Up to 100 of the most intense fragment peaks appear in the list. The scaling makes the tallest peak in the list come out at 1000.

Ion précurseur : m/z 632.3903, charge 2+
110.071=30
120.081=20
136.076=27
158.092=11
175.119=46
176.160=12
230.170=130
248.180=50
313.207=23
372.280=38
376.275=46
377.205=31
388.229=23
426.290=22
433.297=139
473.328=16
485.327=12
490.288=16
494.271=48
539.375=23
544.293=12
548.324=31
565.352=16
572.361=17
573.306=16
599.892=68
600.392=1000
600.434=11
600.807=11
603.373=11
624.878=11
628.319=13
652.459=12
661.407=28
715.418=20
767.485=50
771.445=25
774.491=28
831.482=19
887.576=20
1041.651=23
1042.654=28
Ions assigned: 376.275 is y1+; 433.297 is y2+; 548.324 is y3+; 661.407 is y4+; 774.491 is y5+; 887.576 is y6+; 377.205 is b1+; 490.288 is b2+; 603.373 is b3+; 831.482 is b5+; 426.290 is b2-CH4SO+; 539.375 is b3-CH4SO+; 652.459 is b4-CH4SO+; 767.485 is b5-CH4SO+; 600.392 is precursor-CH4SO++; 230.170 is intact tag
Best match: [TMT6plex]-M[Oxidation]ILLDGK[TMT6plex]
Reliability: 0.99
Not ruled out: none
Mods: a TMT 6/10/11-plex tag on the N-terminus, oxidation on M1 and a TMT 6/10/11-plex tag on K7
Calculated monoisotopic mass: 1262.7674 Da
Matched intensity: 72%
Cleavages seen: 6 of 6
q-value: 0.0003
From protein: Bifunctional protein FolD (folD, A0ABX6NIS6)
Protein positions: 1-7
Measured neutral mass: 1262.766 Da
Order not shown by the fragments: none

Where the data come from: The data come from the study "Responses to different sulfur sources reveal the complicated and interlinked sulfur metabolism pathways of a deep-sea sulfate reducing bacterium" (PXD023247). Organism: Oceanidesulfovibrio marinus. The sample: run type: fraction series; strain: CS1; material: cells. Digestion: trypsin. Recorded with HCD fragmentation (instrument: Q Exactive Plus).